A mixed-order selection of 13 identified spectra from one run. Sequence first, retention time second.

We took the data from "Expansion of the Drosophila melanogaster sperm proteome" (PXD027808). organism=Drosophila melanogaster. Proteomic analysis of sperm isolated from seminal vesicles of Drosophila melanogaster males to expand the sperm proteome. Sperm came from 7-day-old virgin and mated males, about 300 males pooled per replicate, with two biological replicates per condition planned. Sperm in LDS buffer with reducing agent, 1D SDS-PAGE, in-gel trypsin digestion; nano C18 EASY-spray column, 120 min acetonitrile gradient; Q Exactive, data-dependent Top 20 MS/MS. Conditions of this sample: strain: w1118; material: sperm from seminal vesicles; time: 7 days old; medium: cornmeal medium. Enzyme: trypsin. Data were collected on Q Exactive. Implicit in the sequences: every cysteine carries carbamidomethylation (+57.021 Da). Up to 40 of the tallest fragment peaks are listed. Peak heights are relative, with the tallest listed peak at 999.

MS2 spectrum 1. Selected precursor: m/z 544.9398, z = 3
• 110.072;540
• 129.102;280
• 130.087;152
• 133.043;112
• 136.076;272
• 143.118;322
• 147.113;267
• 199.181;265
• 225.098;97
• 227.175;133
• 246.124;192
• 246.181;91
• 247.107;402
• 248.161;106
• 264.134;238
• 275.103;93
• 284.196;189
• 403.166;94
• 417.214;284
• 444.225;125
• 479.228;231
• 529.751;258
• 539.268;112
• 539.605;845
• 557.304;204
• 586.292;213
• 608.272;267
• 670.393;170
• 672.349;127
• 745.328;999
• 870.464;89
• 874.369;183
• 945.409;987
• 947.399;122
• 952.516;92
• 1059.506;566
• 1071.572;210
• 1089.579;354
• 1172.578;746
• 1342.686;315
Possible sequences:
- QYGILLAEHEACTK | 99%
Ions assigned:
• 110.072;540 (imm. H)
• 129.102;280 (y1-H2O)
• 130.087;152 (y1-NH3)
• 133.043;112 (imm. C(cam))
• 136.076;272 (imm. Y)
• 143.118;322 (n/a)
• 147.113;267 (y1)
• 199.181;265 (int(IL-CO))
• 225.098;97 (n/a)
• 227.175;133 (int(IL))
• 246.124;192 (n/a)
• 246.181;91 (n/a)
• 247.107;402 (n/a)
• 248.161;106 (y2)
• 264.134;238 (a2)
• 275.103;93 (b2-NH3)
• 284.196;189 (int(GIL))
• 403.166;94 (n/a)
• 417.214;284 (n/a)
• 444.225;125 (b4-H2O)
• 479.228;231 (y4)
• 529.751;258 (y9^2+)
• 539.268;112 (precursor-NH3^3+)
• 539.605;845 (n/a)
• 557.304;204 (b5-H2O)
• 586.292;213 (y10^2+)
• 608.272;267 (y5)
• 670.393;170 (b6-H2O)
• 672.349;127 (n/a)
• 745.328;999 (y6)
• 870.464;89 (b8-H2O)
• 874.369;183 (y7)
• 945.409;987 (y8)
• 947.399;122 (n/a)
• 952.516;92 (n/a)
• 1059.506;566 (n/a)
• 1071.572;210 (n/a)
• 1089.579;354 (n/a)
• 1172.578;746 (n/a)
• 1342.686;315 (n/a)
RT (min): 57.4

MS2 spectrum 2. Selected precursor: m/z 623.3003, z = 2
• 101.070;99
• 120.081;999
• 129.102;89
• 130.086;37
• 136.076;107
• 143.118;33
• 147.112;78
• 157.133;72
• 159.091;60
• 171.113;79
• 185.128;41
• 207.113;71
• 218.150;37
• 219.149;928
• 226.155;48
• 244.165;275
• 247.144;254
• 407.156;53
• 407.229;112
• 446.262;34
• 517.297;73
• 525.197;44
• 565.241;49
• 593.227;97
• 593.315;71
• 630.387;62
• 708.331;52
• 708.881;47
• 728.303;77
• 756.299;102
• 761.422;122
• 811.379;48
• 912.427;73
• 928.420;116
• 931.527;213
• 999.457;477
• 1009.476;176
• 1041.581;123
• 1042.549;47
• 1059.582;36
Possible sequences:
- FVAGYDWYPK | 99%
Ions assigned:
• 101.070;99 (n/a)
• 120.081;999 (imm. F)
• 129.102;89 (y1-H2O)
• 130.086;37 (y1-NH3)
• 136.076;107 (imm. Y)
• 143.118;33 (int(VA-CO))
• 147.112;78 (y1)
• 157.133;72 (n/a)
• 159.091;60 (imm. W)
• 171.113;79 (int(VA))
• 185.128;41 (n/a)
• 207.113;71 (n/a)
• 218.150;37 (n/a)
• 219.149;928 (a2)
• 226.155;48 (y2-H2O)
• 244.165;275 (y2)
• 247.144;254 (b2)
• 407.156;53 (int(AGYD))
• 407.229;112 (y3)
• 446.262;34 (n/a)
• 517.297;73 (n/a)
• 525.197;44 (n/a)
• 565.241;49 (n/a)
• 593.227;97 (n/a)
• 593.315;71 (n/a)
• 630.387;62 (n/a)
• 708.331;52 (y5)
• 708.881;47 (n/a)
• 728.303;77 (n/a)
• 756.299;102 (n/a)
• 761.422;122 (n/a)
• 811.379;48 (n/a)
• 912.427;73 (n/a)
• 928.420;116 (y7)
• 931.527;213 (n/a)
• 999.457;477 (y8)
• 1009.476;176 (n/a)
• 1041.581;123 (n/a)
• 1042.549;47 (n/a)
• 1059.582;36 (n/a)
Likely co-fragmented peptide: LAQGLMLAVEAK, 2+, precursor 622.36. Ions: b2 at 185.128, y2 at 218.150, y4 at 446.262, y5 at 517.297, y7 at 761.422, y9 at 931.527, y10 at 1059.582
RT (min): 67.5

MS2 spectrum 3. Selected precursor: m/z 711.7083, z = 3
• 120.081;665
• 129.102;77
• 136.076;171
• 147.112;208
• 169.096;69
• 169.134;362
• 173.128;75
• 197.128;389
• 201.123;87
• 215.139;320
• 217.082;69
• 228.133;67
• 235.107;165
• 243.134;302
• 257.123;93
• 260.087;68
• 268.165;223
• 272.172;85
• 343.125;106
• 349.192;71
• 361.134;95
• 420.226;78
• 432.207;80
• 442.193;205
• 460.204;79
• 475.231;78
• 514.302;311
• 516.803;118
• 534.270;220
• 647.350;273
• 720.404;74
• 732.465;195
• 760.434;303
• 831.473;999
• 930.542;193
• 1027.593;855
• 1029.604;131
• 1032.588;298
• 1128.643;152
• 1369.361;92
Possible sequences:
- SGDTVFAGGAAATPVALLNAMAK | 99%
Ions assigned:
• 120.081;665 (imm. F)
• 129.102;77 (y1-H2O)
• 136.076;171 (n/a)
• 147.112;208 (y1)
• 169.096;69 (n/a)
• 169.134;362 (int(PV-CO))
• 173.128;75 (n/a)
• 197.128;389 (int(PV))
• 201.123;87 (y2-NH3)
• 215.139;320 (n/a)
• 217.082;69 (int(DT))
• 228.133;67 (int(LN))
• 235.107;165 (n/a)
• 243.134;302 (n/a)
• 257.123;93 (int(AGGA))
• 260.087;68 (b3)
• 268.165;223 (int(PVA))
• 272.172;85 (n/a)
• 343.125;106 (b4-H2O)
• 349.192;71 (y3)
• 361.134;95 (b4)
• 420.226;78 (y4)
• 432.207;80 (a5)
• 442.193;205 (b5-H2O)
• 460.204;79 (b5)
• 475.231;78 (n/a)
• 514.302;311 (y10^2+)
• 516.803;118 (n/a)
• 534.270;220 (y5)
• 647.350;273 (y6)
• 720.404;74 (n/a)
• 732.465;195 (n/a)
• 760.434;303 (y7)
• 831.473;999 (y8)
• 930.542;193 (y9)
• 1027.593;855 (y10)
• 1029.604;131 (n/a)
• 1032.588;298 (n/a)
• 1128.643;152 (y11)
• 1369.361;92 (n/a)
RT (min): 90.1

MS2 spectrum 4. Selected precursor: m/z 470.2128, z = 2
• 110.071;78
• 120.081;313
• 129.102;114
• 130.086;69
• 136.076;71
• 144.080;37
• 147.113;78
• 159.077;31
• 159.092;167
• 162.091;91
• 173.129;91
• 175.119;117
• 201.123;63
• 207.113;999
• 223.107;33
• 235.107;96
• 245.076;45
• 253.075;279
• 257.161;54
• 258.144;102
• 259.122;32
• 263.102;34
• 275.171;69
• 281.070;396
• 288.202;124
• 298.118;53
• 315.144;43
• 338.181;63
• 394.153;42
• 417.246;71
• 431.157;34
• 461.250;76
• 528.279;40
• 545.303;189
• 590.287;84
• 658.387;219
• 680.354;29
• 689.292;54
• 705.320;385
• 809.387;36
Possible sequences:
- SFDEWQK | 99%
Ions assigned:
• 110.071;78 (n/a)
• 120.081;313 (imm. F)
• 129.102;114 (y1-H2O)
• 130.086;69 (y1-NH3)
• 136.076;71 (n/a)
• 144.080;37 (n/a)
• 147.113;78 (y1)
• 159.077;31 (n/a)
• 159.092;167 (imm. W)
• 162.091;91 (n/a)
• 173.129;91 (n/a)
• 175.119;117 (n/a)
• 201.123;63 (n/a)
• 207.113;999 (a2)
• 223.107;33 (n/a)
• 235.107;96 (b2)
• 245.076;45 (int(DE))
• 253.075;279 (n/a)
• 257.161;54 (y2-H2O)
• 258.144;102 (y2-NH3)
• 259.122;32 (n/a)
• 263.102;34 (int(FD))
• 275.171;69 (y2)
• 281.070;396 (n/a)
• 288.202;124 (n/a)
• 298.118;53 (n/a)
• 315.144;43 (int(WQ))
• 338.181;63 (n/a)
• 394.153;42 (n/a)
• 417.246;71 (n/a)
• 431.157;34 (int(DEW))
• 461.250;76 (y3)
• 528.279;40 (n/a)
• 545.303;189 (n/a)
• 590.287;84 (y4)
• 658.387;219 (n/a)
• 680.354;29 (n/a)
• 689.292;54 (n/a)
• 705.320;385 (y5)
• 809.387;36 (n/a)
RT (min): 47.1

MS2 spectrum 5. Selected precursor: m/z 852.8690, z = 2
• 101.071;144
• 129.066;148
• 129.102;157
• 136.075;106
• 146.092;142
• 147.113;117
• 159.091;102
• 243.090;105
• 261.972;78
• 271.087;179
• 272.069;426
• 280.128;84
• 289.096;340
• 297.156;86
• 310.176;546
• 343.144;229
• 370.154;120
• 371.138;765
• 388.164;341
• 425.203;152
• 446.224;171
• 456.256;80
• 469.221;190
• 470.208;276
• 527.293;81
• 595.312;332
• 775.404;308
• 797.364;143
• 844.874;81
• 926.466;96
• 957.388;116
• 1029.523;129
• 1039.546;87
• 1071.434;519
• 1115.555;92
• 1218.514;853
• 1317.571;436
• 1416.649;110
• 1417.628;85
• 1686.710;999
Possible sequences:
- QCVVFNCSDGLDYK | 99%
Ions assigned:
• 101.071;144 (a1)
• 129.066;148 (n/a)
• 129.102;157 (y1-H2O)
• 136.075;106 (imm. Y)
• 146.092;142 (n/a)
• 147.113;117 (y1)
• 159.091;102 (n/a)
• 243.090;105 (n/a)
• 261.972;78 (n/a)
• 271.087;179 (b2-H2O)
• 272.069;426 (b2-NH3)
• 280.128;84 (n/a)
• 289.096;340 (b2)
• 297.156;86 (n/a)
• 310.176;546 (y2)
• 343.144;229 (n/a)
• 370.154;120 (b3-H2O)
• 371.138;765 (b3-NH3)
• 388.164;341 (b3)
• 425.203;152 (y3)
• 446.224;171 (n/a)
• 456.256;80 (n/a)
• 469.221;190 (b4-H2O)
• 470.208;276 (b4-NH3)
• 527.293;81 (n/a)
• 595.312;332 (y5)
• 775.404;308 (n/a)
• 797.364;143 (y7)
• 844.874;81 (n/a)
• 926.466;96 (n/a)
• 957.388;116 (y8)
• 1029.523;129 (n/a)
• 1039.546;87 (n/a)
• 1071.434;519 (y9)
• 1115.555;92 (n/a)
• 1218.514;853 (y10)
• 1317.571;436 (y11)
• 1416.649;110 (y12)
• 1417.628;85 (n/a)
• 1686.710;999 (n/a)
RT (min): 60.3

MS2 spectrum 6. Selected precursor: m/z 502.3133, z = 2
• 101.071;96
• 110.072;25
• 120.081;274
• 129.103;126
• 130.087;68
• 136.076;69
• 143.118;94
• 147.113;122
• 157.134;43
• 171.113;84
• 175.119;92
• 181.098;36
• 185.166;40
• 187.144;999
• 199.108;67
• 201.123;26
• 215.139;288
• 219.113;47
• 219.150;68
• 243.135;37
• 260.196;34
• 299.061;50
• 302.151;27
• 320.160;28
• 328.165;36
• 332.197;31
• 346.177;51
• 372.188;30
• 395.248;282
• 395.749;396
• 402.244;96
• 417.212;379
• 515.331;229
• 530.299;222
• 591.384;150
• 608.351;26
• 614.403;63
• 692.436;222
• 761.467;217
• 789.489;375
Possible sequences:
- TLPTFAIIK | 99%
Ions assigned:
• 101.071;96 (n/a)
• 110.072;25 (n/a)
• 120.081;274 (imm. F)
• 129.103;126 (y1-H2O)
• 130.087;68 (y1-NH3)
• 136.076;69 (n/a)
• 143.118;94 (n/a)
• 147.113;122 (y1)
• 157.134;43 (n/a)
• 171.113;84 (int(PT-CO))
• 175.119;92 (n/a)
• 181.098;36 (int(PT-H2O))
• 185.166;40 (n/a)
• 187.144;999 (a2)
• 199.108;67 (int(PT))
• 201.123;26 (n/a)
• 215.139;288 (b2)
• 219.113;47 (int(FA))
• 219.150;68 (n/a)
• 243.135;37 (n/a)
• 260.196;34 (y2)
• 299.061;50 (n/a)
• 302.151;27 (int(TFA-H2O))
• 320.160;28 (int(TFA))
• 328.165;36 (int(PTF-H2O))
• 332.197;31 (int(FAI))
• 346.177;51 (int(PTF))
• 372.188;30 (n/a)
• 395.248;282 (y7^2+)
• 395.749;396 (n/a)
• 402.244;96 (n/a)
• 417.212;379 (int(PTFA))
• 515.331;229 (n/a)
• 530.299;222 (int(PTFAI))
• 591.384;150 (y5)
• 608.351;26 (n/a)
• 614.403;63 (n/a)
• 692.436;222 (y6)
• 761.467;217 (n/a)
• 789.489;375 (y7)
RT (min): 69.4

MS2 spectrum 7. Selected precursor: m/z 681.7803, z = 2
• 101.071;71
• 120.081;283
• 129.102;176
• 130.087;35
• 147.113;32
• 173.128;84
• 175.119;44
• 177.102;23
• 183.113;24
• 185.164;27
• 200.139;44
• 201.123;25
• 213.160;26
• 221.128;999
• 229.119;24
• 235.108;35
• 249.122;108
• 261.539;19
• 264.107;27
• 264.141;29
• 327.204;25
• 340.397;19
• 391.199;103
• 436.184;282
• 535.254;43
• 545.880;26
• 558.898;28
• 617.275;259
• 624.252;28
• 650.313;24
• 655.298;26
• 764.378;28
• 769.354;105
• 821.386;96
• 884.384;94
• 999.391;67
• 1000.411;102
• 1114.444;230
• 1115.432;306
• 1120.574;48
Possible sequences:
- TFDDDSFVCEK | 99%
Ions assigned:
• 101.071;71 (n/a)
• 120.081;283 (imm. F)
• 129.102;176 (y1-H2O)
• 130.087;35 (y1-NH3)
• 147.113;32 (y1)
• 173.128;84 (n/a)
• 175.119;44 (n/a)
• 177.102;23 (n/a)
• 183.113;24 (n/a)
• 185.164;27 (n/a)
• 200.139;44 (n/a)
• 201.123;25 (n/a)
• 213.160;26 (n/a)
• 221.128;999 (a2)
• 229.119;24 (n/a)
• 235.108;35 (int(SF))
• 249.122;108 (b2)
• 261.539;19 (n/a)
• 264.107;27 (n/a)
• 264.141;29 (n/a)
• 327.204;25 (n/a)
• 340.397;19 (n/a)
• 391.199;103 (n/a)
• 436.184;282 (y3)
• 535.254;43 (y4)
• 545.880;26 (n/a)
• 558.898;28 (n/a)
• 617.275;259 (n/a)
• 624.252;28 (n/a)
• 650.313;24 (n/a)
• 655.298;26 (n/a)
• 764.378;28 (n/a)
• 769.354;105 (y6)
• 821.386;96 (n/a)
• 884.384;94 (y7)
• 999.391;67 (y8)
• 1000.411;102 (n/a)
• 1114.444;230 (y9)
• 1115.432;306 (n/a)
• 1120.574;48 (n/a)
RT (min): 56.0

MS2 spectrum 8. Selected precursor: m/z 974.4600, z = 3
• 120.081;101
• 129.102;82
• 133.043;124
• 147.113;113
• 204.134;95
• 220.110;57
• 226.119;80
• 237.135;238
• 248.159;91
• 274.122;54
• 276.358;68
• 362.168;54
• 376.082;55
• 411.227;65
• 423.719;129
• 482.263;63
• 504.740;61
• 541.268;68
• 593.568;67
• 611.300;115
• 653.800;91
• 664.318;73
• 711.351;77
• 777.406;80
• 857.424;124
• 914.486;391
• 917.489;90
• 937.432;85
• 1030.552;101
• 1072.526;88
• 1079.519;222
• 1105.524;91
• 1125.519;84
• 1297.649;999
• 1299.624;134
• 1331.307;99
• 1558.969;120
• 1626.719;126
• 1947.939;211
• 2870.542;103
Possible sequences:
- VHPMAQLCAASACLNPQSQFVEAYTK | 99%
Ions assigned:
• 120.081;101 (imm. F)
• 129.102;82 (y1-H2O)
• 133.043;124 (imm. C(cam))
• 147.113;113 (y1)
• 204.134;95 (n/a)
• 220.110;57 (n/a)
• 226.119;80 (int(PQ))
• 237.135;238 (b2)
• 248.159;91 (y2)
• 274.122;54 (int(LC))
• 276.358;68 (n/a)
• 362.168;54 (n/a)
• 376.082;55 (n/a)
• 411.227;65 (y3)
• 423.719;129 (n/a)
• 482.263;63 (y4)
• 504.740;61 (b9^2+)
• 541.268;68 (n/a)
• 593.568;67 (n/a)
• 611.300;115 (y5)
• 653.800;91 (n/a)
• 664.318;73 (b6)
• 711.351;77 (n/a)
• 777.406;80 (b7)
• 857.424;124 (y7)
• 914.486;391 (n/a)
• 917.489;90 (n/a)
• 937.432;85 (b8)
• 1030.552;101 (n/a)
• 1072.526;88 (y9)
• 1079.519;222 (b10)
• 1105.524;91 (n/a)
• 1125.519;84 (n/a)
• 1297.649;999 (y11)
• 1299.624;134 (n/a)
• 1331.307;99 (n/a)
• 1558.969;120 (n/a)
• 1626.719;126 (n/a)
• 1947.939;211 (n/a)
• 2870.542;103 (n/a)
RT (min): 78.0

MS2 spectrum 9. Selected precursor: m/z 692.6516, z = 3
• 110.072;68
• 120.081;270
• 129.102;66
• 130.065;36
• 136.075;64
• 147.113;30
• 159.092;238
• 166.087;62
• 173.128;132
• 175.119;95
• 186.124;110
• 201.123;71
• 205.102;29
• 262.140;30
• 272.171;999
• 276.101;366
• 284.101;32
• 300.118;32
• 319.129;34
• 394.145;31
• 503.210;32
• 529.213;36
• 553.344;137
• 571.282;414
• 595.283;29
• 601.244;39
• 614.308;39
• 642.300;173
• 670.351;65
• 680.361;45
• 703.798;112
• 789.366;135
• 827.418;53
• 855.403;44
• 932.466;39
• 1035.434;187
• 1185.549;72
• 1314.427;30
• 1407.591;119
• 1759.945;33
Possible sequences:
- HNNYIFMDWNAVPSDPR | 99%
Ions assigned:
• 110.072;68 (imm. H)
• 120.081;270 (imm. F)
• 129.102;66 (n/a)
• 130.065;36 (n/a)
• 136.075;64 (imm. Y)
• 147.113;30 (n/a)
• 159.092;238 (imm. W)
• 166.087;62 (n/a)
• 173.128;132 (n/a)
• 175.119;95 (y1)
• 186.124;110 (n/a)
• 201.123;71 (n/a)
• 205.102;29 (n/a)
• 262.140;30 (n/a)
• 272.171;999 (y2)
• 276.101;366 (n/a)
• 284.101;32 (n/a)
• 300.118;32 (int(PSD))
• 319.129;34 (n/a)
• 394.145;31 (int(FMD))
• 503.210;32 (n/a)
• 529.213;36 (b4)
• 553.344;137 (n/a)
• 571.282;414 (y5)
• 595.283;29 (n/a)
• 601.244;39 (n/a)
• 614.308;39 (a5)
• 642.300;173 (b5)
• 670.351;65 (y6)
• 680.361;45 (n/a)
• 703.798;112 (b11^2+)
• 789.366;135 (b6)
• 827.418;53 (n/a)
• 855.403;44 (n/a)
• 932.466;39 (n/a)
• 1035.434;187 (b8)
• 1185.549;72 (n/a)
• 1314.427;30 (n/a)
• 1407.591;119 (n/a)
• 1759.945;33 (n/a)
RT (min): 75.4

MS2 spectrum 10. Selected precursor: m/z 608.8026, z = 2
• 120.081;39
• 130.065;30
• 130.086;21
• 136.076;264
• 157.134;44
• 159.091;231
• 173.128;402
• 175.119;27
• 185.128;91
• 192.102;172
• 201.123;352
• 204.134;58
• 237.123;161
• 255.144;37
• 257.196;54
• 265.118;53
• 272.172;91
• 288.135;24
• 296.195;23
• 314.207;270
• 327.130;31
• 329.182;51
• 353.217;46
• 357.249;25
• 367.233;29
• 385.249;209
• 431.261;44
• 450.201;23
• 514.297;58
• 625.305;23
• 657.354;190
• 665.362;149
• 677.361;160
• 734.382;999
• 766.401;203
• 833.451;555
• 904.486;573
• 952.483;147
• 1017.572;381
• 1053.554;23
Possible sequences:
- YTWTSFNIGK | 99%
Ions assigned:
• 120.081;39 (imm. F)
• 130.065;30 (n/a)
• 130.086;21 (y1-NH3)
• 136.076;264 (imm. Y)
• 157.134;44 (n/a)
• 159.091;231 (imm. W)
• 173.128;402 (n/a)
• 175.119;27 (n/a)
• 185.128;91 (n/a)
• 192.102;172 (n/a)
• 201.123;352 (n/a)
• 204.134;58 (y2)
• 237.123;161 (a2)
• 255.144;37 (n/a)
• 257.196;54 (n/a)
• 265.118;53 (b2)
• 272.172;91 (n/a)
• 288.135;24 (n/a)
• 296.195;23 (n/a)
• 314.207;270 (n/a)
• 327.130;31 (n/a)
• 329.182;51 (n/a)
• 353.217;46 (n/a)
• 357.249;25 (n/a)
• 367.233;29 (n/a)
• 385.249;209 (n/a)
• 431.261;44 (y4)
• 450.201;23 (int(TSFN))
• 514.297;58 (n/a)
• 625.305;23 (n/a)
• 657.354;190 (n/a)
• 665.362;149 (y6)
• 677.361;160 (n/a)
• 734.382;999 (n/a)
• 766.401;203 (y7)
• 833.451;555 (n/a)
• 904.486;573 (n/a)
• 952.483;147 (y8)
• 1017.572;381 (n/a)
• 1053.554;23 (n/a)
Likely co-fragmented peptide: SILAVGYEIPR, 2+, precursor 609.35. Ions: y1 at 175.119, b2 at 201.123, y2 at 272.172, b3 at 314.207, y4 at 514.297, y5 at 677.361, y6 at 734.382, y7 at 833.451, y8 at 904.486, y9 at 1017.572
RT (min): 68.6

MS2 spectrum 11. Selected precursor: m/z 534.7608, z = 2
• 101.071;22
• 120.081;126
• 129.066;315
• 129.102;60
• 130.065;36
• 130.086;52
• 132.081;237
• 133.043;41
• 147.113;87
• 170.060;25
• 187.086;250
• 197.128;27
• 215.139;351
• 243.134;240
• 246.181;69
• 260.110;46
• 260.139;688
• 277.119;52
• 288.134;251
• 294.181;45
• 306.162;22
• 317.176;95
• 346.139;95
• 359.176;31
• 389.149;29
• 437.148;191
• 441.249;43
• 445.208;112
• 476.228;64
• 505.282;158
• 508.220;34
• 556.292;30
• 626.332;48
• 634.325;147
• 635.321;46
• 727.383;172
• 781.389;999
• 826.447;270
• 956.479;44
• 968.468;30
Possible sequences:
- TWFECVVK | 99%
Ions assigned:
• 101.071;22 (n/a)
• 120.081;126 (imm. F)
• 129.066;315 (n/a)
• 129.102;60 (y1-H2O)
• 130.065;36 (n/a)
• 130.086;52 (y1-NH3)
• 132.081;237 (n/a)
• 133.043;41 (imm. C(cam))
• 147.113;87 (y1)
• 170.060;25 (n/a)
• 187.086;250 (n/a)
• 197.128;27 (n/a)
• 215.139;351 (n/a)
• 243.134;240 (n/a)
• 246.181;69 (y2)
• 260.110;46 (n/a)
• 260.139;688 (a2)
• 277.119;52 (int(FE))
• 288.134;251 (b2)
• 294.181;45 (n/a)
• 306.162;22 (n/a)
• 317.176;95 (n/a)
• 346.139;95 (n/a)
• 359.176;31 (int(CVV))
• 389.149;29 (int(ECV))
• 437.148;191 (int(FEC))
• 441.249;43 (n/a)
• 445.208;112 (n/a)
• 476.228;64 (n/a)
• 505.282;158 (y4)
• 508.220;34 (n/a)
• 556.292;30 (n/a)
• 626.332;48 (n/a)
• 634.325;147 (y5)
• 635.321;46 (n/a)
• 727.383;172 (n/a)
• 781.389;999 (y6)
• 826.447;270 (n/a)
• 956.479;44 (n/a)
• 968.468;30 (n/a)
RT (min): 66.9

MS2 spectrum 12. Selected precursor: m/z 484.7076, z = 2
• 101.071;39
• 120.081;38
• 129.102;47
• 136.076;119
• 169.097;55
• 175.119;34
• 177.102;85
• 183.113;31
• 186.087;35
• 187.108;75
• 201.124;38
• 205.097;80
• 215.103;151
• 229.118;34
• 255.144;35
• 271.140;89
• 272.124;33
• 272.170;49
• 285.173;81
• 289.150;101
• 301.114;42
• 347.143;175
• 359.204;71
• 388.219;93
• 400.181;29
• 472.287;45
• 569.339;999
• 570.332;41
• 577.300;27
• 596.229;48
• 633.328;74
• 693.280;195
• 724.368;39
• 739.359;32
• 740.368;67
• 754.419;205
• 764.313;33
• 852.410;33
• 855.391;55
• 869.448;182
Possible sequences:
- GFAPCTCR | 98%
Ions assigned:
• 101.071;39 (n/a)
• 120.081;38 (imm. F)
• 129.102;47 (n/a)
• 136.076;119 (n/a)
• 169.097;55 (n/a)
• 175.119;34 (y1)
• 177.102;85 (a2)
• 183.113;31 (n/a)
• 186.087;35 (n/a)
• 187.108;75 (n/a)
• 201.124;38 (n/a)
• 205.097;80 (b2)
• 215.103;151 (n/a)
• 229.118;34 (n/a)
• 255.144;35 (n/a)
• 271.140;89 (n/a)
• 272.124;33 (n/a)
• 272.170;49 (n/a)
• 285.173;81 (n/a)
• 289.150;101 (n/a)
• 301.114;42 (n/a)
• 347.143;175 (y5^2+)
• 359.204;71 (n/a)
• 388.219;93 (n/a)
• 400.181;29 (n/a)
• 472.287;45 (n/a)
• 569.339;999 (n/a)
• 570.332;41 (n/a)
• 577.300;27 (n/a)
• 596.229;48 (y4)
• 633.328;74 (n/a)
• 693.280;195 (y5)
• 724.368;39 (n/a)
• 739.359;32 (n/a)
• 740.368;67 (n/a)
• 754.419;205 (n/a)
• 764.313;33 (y6)
• 852.410;33 (n/a)
• 855.391;55 (n/a)
• 869.448;182 (n/a)
Likely co-fragmented peptide: VDGQPLSPR, 2+, precursor 484.76. Ions: b2 at 215.103, b3 at 272.124, y2 at 272.170, y3 at 359.204, b4 at 400.181, y4 at 472.287, y5 at 569.339, y7 at 754.419, y8 at 869.448
RT (min): 36.0

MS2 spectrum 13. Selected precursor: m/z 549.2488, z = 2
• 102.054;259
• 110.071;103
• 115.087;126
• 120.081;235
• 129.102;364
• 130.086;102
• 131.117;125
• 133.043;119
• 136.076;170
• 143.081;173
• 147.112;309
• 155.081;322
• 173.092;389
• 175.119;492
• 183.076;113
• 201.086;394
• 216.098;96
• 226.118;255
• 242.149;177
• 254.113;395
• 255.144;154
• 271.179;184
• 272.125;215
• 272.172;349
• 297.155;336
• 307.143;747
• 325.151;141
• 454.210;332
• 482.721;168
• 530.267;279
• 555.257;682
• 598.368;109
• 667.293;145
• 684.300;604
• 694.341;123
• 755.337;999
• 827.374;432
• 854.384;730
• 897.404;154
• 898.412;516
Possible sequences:
- EAAAAETFCK | 99%
Ions assigned:
• 102.054;259 (a1)
• 110.071;103 (n/a)
• 115.087;126 (int(AA-CO))
• 120.081;235 (imm. F)
• 129.102;364 (y1-H2O)
• 130.086;102 (y1-NH3)
• 131.117;125 (n/a)
• 133.043;119 (imm. C(cam))
• 136.076;170 (n/a)
• 143.081;173 (int(AA))
• 147.112;309 (y1)
• 155.081;322 (n/a)
• 173.092;389 (a2)
• 175.119;492 (n/a)
• 183.076;113 (b2-H2O)
• 201.086;394 (b2)
• 216.098;96 (n/a)
• 226.118;255 (n/a)
• 242.149;177 (n/a)
• 254.113;395 (b3-H2O)
• 255.144;154 (n/a)
• 271.179;184 (n/a)
• 272.125;215 (b3)
• 272.172;349 (n/a)
• 297.155;336 (n/a)
• 307.143;747 (y2)
• 325.151;141 (b4-H2O)
• 454.210;332 (y3)
• 482.721;168 (n/a)
• 530.267;279 (n/a)
• 555.257;682 (y4)
• 598.368;109 (n/a)
• 667.293;145 (n/a)
• 684.300;604 (y5)
• 694.341;123 (n/a)
• 755.337;999 (y6)
• 827.374;432 (n/a)
• 854.384;730 (n/a)
• 897.404;154 (y8)
• 898.412;516 (n/a)
RT (min): 35.8